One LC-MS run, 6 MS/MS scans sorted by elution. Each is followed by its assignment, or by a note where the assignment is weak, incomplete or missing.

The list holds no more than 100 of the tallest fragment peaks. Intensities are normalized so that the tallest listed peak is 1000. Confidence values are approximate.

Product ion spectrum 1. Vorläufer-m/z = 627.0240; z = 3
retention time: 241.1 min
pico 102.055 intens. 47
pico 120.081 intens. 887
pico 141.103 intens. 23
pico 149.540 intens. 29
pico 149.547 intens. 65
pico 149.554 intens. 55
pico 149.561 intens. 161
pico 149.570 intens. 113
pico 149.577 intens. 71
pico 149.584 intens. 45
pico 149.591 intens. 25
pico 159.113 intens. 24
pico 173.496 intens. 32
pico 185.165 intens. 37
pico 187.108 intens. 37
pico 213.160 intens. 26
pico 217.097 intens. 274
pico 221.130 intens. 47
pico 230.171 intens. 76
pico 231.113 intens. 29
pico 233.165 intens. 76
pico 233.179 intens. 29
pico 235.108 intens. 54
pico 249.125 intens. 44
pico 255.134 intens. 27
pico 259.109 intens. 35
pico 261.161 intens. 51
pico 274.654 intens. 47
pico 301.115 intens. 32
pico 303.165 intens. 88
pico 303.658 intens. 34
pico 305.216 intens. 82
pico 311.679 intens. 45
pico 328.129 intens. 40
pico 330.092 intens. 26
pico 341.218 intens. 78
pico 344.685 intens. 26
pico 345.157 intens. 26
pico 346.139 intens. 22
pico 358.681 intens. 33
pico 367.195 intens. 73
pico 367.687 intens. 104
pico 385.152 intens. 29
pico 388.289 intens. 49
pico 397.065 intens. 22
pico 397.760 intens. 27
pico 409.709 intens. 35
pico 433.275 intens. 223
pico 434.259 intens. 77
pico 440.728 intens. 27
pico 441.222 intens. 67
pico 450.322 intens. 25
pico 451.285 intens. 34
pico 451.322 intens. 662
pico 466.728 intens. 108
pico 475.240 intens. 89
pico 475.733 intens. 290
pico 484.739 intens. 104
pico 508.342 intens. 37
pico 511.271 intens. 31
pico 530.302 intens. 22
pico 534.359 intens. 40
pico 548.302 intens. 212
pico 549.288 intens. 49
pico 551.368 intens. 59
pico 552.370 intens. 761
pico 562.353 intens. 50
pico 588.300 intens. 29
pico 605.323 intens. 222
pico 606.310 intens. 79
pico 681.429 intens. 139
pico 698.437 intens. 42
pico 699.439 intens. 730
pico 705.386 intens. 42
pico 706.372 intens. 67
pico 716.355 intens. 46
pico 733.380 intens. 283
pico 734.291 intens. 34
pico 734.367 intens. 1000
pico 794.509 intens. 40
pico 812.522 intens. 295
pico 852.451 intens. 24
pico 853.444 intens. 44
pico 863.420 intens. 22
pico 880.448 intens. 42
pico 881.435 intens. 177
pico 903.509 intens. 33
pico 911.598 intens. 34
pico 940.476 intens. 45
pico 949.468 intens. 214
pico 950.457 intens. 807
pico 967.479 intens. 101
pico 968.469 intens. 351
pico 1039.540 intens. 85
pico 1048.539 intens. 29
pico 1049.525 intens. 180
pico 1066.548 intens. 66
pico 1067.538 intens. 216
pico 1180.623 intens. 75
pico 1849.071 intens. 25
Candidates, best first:
* (+304.21)-QDGQ(+0.98)FSVLFTK(+304.21) [fairly high]
* (+304.21)-Q(+0.98)DGQFSVLFTK(+304.21) [very low]
The site of the modification is ambiguous.
Mods: a TMTpro tag on the N-terminus, deamidation on Q4 and a TMTpro tag on K11 | Chemical formula: C74[13C]14H137N15[15N]4O25 | Cleavages seen: 10 of 10 | Source protein: Alpha-2-HS-glycoprotein (AHSG, P12763) | Stretches of unproven order: none
Marked peaks, taking the likeliest candidate:
120.081  Imm-F
159.113  internal SV-CO
185.165  internal VL-CO
187.108  internal SV
213.160  internal VL
217.097  internal FS-H2O
221.130  internal FT-CO
231.113  internal FT-H2O
233.165  internal LF-CO
235.108  internal FS
249.125  internal FT
261.161  internal LF
305.216  intact tag
341.218  y3-H2O++
397.760  y4-H2O++
433.275  b1
451.322  y1
534.359  y2-H2O
548.302  b2
552.370  y2
588.300  b3-NH3
605.323  b3
681.429  y3-H2O
699.439  y3
706.372  a4
716.355  b4-H2O
734.367  b4
794.509  y4-H2O
812.522  y4
853.444  a5
863.420  b5-H2O
881.435  b5
911.598  y5
940.476  a6
950.457  b6-H2O
968.469  b6
1039.540  a7
1049.525  b7-H2O
1067.538  b7
1180.623  b8

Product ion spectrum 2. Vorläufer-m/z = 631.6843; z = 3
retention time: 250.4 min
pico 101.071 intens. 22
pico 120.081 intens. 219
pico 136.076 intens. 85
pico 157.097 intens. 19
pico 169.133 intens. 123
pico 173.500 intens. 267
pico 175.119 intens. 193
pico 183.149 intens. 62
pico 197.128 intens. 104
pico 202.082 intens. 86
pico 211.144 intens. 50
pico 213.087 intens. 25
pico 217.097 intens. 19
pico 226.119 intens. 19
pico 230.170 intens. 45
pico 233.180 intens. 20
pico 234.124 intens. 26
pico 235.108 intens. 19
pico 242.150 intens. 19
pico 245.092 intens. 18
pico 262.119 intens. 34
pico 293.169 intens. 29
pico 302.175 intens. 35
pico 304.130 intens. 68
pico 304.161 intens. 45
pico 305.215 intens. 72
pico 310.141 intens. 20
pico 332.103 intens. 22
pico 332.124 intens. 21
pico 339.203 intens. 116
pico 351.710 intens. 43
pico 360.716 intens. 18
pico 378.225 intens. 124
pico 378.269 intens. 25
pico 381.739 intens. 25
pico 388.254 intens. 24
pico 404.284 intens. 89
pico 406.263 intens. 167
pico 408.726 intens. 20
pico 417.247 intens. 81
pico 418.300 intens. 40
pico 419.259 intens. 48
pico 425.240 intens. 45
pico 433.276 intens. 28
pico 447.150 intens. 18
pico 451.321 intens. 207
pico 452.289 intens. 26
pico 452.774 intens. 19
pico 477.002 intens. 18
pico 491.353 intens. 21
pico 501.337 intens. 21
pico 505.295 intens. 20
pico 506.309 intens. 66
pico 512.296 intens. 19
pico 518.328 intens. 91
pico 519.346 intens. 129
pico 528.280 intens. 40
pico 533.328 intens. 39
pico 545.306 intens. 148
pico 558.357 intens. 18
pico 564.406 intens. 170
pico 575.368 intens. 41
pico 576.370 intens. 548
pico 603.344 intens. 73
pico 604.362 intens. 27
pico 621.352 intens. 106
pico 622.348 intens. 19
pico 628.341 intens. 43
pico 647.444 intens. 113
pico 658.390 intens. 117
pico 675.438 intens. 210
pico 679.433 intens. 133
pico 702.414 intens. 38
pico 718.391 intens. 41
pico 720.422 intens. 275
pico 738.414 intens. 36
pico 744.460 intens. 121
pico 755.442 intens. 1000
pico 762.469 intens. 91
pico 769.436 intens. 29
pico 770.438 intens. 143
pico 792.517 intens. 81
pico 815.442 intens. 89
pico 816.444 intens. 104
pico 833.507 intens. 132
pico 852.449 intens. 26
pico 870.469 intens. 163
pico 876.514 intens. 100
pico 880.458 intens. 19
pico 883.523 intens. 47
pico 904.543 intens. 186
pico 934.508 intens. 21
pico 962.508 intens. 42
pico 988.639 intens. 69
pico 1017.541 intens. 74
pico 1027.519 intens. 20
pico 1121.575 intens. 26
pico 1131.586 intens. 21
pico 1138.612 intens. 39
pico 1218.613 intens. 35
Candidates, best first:
* (+304.21)-TIGVSNFN(+0.98)PLQIER [high]
Mods: a TMTpro tag on the N-terminus and deamidation on N8 | Chemical formula: C78[13C]7H138N20[15N]2O26 | Cleavages seen: 13 of 13 | Source protein: Aldo-keto reductase family 1 member B1 (Akr1b1, P45376) | Stretches of unproven order: none
Marked peaks:
101.071  Imm-Q
120.081  Imm-F
157.097  internal GV
175.119  y1
183.149  internal PL-CO
202.082  internal SN
211.144  internal PL
213.087  internal N(+0.98)P
234.124  internal NF-CO
242.150  internal LQ
262.119  internal NF
304.161  y2
305.215  intact tag
339.203  internal PLQ
378.225  y6++
378.269  a1
406.263  b1
417.247  y3
452.289  internal PLQI
491.353  a2
501.337  b2-H2O
519.346  b2
528.280  y4-NH3
545.306  y4
558.357  b3-H2O
576.370  b3
647.444  a4
658.390  y5
675.438  b4
738.414  y6-NH3
744.460  b5-H2O
755.442  y6
762.469  b5
870.469  y7
876.514  b6
1017.541  y8
1121.575  b8-NH3
1131.586  y9
1138.612  b8
1218.613  y10

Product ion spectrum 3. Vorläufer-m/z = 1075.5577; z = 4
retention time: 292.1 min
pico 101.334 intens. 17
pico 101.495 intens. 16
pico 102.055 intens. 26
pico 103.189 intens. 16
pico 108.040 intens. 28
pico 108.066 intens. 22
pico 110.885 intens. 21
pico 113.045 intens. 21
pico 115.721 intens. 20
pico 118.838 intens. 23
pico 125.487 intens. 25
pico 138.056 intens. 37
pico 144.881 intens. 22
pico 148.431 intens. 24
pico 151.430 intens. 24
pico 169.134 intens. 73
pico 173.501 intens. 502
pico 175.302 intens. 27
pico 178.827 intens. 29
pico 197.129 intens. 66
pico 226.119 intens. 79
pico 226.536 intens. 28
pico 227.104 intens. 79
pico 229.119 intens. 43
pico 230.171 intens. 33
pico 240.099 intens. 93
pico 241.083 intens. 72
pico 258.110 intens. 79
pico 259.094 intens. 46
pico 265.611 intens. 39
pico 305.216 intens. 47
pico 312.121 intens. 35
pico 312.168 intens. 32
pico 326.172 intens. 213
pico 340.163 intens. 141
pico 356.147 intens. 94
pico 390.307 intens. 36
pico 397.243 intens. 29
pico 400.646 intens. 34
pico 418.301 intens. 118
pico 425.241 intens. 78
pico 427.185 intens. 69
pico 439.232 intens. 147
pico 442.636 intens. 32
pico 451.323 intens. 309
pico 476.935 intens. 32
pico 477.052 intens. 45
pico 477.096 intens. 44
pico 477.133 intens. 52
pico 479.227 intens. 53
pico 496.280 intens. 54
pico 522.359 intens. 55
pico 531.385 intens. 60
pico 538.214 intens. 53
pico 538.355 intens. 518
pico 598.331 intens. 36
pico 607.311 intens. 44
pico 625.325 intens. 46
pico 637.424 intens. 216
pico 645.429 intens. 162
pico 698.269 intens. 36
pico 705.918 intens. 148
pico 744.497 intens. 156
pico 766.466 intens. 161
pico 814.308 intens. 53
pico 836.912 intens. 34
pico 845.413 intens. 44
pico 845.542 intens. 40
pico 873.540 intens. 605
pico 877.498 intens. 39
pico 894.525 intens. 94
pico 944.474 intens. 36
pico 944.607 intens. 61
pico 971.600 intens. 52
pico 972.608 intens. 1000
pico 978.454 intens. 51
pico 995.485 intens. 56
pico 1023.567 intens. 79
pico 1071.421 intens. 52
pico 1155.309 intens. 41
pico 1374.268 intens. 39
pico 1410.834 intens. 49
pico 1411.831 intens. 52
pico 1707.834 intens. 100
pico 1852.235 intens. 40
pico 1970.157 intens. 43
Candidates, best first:
* (+304.21)-LLNVEVPQNVGLEQEPVEVAEPEEAEEEQEVSK(+304.21) picked at isotope +1 [fairly high]
Mods: a TMTpro tag on the N-terminus and a TMTpro tag on K33 | Chemical formula: C174[13C]14H303N41[15N]4O68 | Cleavages seen: 14 of 32 | Source protein: Inner centromere protein (Incenp, Q9WU62) | Stretches of unproven order: P7-V10, G11-E21, P22-E27
Marked peaks:
102.055  Imm-E
169.134  internal VP-CO
197.129  internal VP
226.119  internal PQ
227.104  internal EP
229.119  internal VE
240.099  internal EQ-H2O
241.083  internal EE-H2O
258.110  internal EQ
259.094  internal EE
305.216  intact tag
326.172  internal EVP
340.163  internal PQN
356.147  internal EPE
390.307  a1
418.301  b1
425.241  internal VEVP
427.185  internal AEPE
439.232  internal VPQN
451.323  y1
496.280  internal PVEVA
531.385  b2
538.355  y2
625.325  internal PVEVAE
637.424  y3
645.429  b3
744.497  b4
766.466  y4
845.413  y12-H2O++
845.542  a5
873.540  b5
877.498  y5-NH3
894.525  y5
972.608  b6
995.485  y15-NH3++
1023.567  y6
1410.834  b10
1411.831  b10 13C
1707.834  y12

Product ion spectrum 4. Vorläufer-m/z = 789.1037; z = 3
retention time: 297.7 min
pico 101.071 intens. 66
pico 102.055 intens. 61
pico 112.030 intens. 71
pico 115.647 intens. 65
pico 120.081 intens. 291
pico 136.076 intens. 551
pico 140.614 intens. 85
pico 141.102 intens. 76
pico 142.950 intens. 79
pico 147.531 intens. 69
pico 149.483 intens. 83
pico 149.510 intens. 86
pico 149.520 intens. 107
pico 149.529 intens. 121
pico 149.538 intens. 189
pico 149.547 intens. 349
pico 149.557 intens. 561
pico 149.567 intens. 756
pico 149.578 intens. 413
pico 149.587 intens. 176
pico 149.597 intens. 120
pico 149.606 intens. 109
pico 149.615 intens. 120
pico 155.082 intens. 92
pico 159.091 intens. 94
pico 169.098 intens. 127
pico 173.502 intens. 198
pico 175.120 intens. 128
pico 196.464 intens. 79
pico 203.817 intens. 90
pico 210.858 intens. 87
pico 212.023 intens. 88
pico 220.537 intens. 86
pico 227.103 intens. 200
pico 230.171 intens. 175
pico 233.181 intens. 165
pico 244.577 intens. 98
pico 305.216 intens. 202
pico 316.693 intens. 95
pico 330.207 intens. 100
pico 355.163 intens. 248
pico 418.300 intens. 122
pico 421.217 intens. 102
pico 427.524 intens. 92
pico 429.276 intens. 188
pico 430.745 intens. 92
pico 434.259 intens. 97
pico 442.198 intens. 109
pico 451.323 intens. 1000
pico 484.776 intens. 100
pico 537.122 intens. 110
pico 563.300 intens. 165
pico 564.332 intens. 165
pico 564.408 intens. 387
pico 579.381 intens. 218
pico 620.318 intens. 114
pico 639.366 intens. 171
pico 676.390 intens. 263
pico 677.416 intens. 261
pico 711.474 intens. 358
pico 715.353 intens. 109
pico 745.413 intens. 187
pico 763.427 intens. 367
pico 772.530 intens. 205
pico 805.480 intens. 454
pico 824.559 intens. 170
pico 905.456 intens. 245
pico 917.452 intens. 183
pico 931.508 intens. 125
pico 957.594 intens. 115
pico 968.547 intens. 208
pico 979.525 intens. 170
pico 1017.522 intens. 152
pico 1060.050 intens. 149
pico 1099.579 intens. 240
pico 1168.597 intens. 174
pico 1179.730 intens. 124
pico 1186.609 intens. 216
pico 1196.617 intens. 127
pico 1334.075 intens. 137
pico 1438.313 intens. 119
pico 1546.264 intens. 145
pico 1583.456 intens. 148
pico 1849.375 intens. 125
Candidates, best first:
* (+304.21)-TGTLQYMSPEQ(+0.98)LFLK(+304.21) [medium]
* (+304.21)-TGTLQYMSPEQLFLK(+304.21) picked at isotope +1 [very low]
Deamidation and a 13C precursor both add about 1 Da.
Source protein: Interferon-induced, double-stranded RNA-activated protein kinase (Eif2ak2, Q03963)
Marked peaks, taking the likeliest candidate:
101.071  Imm-Q
102.055  Imm-E
120.081  Imm-F
136.076  Imm-Y
305.216  intact tag
451.323  y1
564.332  b3
564.408  y2
677.416  b4
711.474  y3
805.480  b5
824.559  y4
968.547  b6
1099.579  b7
1168.597  b8-H2O
1186.609  b8

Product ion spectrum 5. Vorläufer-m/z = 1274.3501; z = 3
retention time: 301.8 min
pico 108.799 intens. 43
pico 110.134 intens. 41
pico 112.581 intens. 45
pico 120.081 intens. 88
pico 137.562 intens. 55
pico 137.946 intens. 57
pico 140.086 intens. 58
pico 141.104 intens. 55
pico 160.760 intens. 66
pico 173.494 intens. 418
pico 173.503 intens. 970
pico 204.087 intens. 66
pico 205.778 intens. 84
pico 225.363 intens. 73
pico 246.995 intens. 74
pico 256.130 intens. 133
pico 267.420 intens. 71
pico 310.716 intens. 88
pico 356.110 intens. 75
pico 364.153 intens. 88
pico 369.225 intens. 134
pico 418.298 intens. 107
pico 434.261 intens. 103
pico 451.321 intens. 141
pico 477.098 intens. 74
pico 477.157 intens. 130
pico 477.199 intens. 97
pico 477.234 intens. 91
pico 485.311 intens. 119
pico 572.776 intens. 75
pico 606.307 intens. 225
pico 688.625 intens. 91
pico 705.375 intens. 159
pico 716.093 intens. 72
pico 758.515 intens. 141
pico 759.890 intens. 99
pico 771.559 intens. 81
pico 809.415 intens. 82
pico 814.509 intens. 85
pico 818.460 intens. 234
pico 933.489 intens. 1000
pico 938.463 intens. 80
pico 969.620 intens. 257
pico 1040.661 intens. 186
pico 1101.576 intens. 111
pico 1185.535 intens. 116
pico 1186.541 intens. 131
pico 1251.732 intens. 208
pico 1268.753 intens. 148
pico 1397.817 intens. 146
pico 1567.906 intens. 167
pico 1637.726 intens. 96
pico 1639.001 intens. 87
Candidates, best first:
* (+304.21)-EGDVLDPASLDTLSTTDFAAVEEVAPAK(+304.21)PPR picked at isotope +1 [fairly high]
Mods: a TMTpro tag on the N-terminus and a TMTpro tag on K28 | Chemical formula: C156[13C]14H273N37[15N]4O57 | Cleavages seen: 12 of 30 | Source protein: WD repeat-containing protein 44 (Wdr44, Q6NVE8) | Stretches of unproven order: G2-D3, P7-A8, S9-A19, A20-V21, E23-V24, P26-K28, P29-R31
Marked peaks:
120.081  Imm-F
256.130  internal PAS
364.153  internal TDF
369.225  y3
434.261  b1
485.311  y6++
606.307  b3
705.375  b4
818.460  b5
933.489  b6
969.620  y6
1040.661  y7
1101.576  b8
1251.732  y9-NH3
1268.753  y9
1397.817  y10
1567.906  y12

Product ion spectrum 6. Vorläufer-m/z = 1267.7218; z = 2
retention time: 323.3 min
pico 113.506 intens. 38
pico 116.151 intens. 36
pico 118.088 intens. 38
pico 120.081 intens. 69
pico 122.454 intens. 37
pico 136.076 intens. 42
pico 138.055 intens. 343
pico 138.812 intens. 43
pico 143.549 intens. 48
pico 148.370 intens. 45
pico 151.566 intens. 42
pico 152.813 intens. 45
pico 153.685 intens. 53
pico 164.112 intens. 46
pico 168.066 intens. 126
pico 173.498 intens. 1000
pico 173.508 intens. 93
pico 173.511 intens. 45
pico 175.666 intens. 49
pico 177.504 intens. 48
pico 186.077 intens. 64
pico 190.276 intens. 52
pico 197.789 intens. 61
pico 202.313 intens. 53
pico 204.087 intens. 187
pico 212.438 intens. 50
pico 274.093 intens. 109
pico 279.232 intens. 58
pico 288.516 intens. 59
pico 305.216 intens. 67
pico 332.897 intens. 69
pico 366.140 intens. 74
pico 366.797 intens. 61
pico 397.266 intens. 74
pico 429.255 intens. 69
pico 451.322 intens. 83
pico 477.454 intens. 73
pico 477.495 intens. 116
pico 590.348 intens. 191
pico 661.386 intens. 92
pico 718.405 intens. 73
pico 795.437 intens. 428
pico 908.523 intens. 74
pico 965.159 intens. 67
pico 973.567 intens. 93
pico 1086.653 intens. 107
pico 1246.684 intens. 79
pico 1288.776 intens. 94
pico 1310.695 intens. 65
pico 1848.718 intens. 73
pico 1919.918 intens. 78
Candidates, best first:
* (+304.21)-LGN(+0.98)AGIAALC(+57.02)PGLLLPSC(+57.02)K(+304.21) [fairly high]
Mods: a TMTpro tag on the N-terminus, deamidation on N3, carbamidomethylation on C10, carbamidomethylation on C18 and a TMTpro tag on K19 | Chemical formula: C100[13C]14H194N24[15N]4O31S2 | Cleavages seen: 9 of 18 | Source protein: Ribonuclease inhibitor (Rnh1, Q91VI7) | Stretches of unproven order: L1-N3, I6-A8, P11-L14, P16-C18
Marked peaks:
305.216  intact tag
451.322  y1
590.348  b3
661.386  b4
718.405  b5
795.437  y4
908.523  y5
973.567  b8
1086.653  b9
1246.684  b10
1288.776  y9

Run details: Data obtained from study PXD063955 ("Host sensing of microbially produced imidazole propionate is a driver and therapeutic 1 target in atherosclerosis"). The sample was prepared from Mus musculus. Proteins were digested with trypsin. Fragmentation: HCD; instrument: Orbitrap Fusion.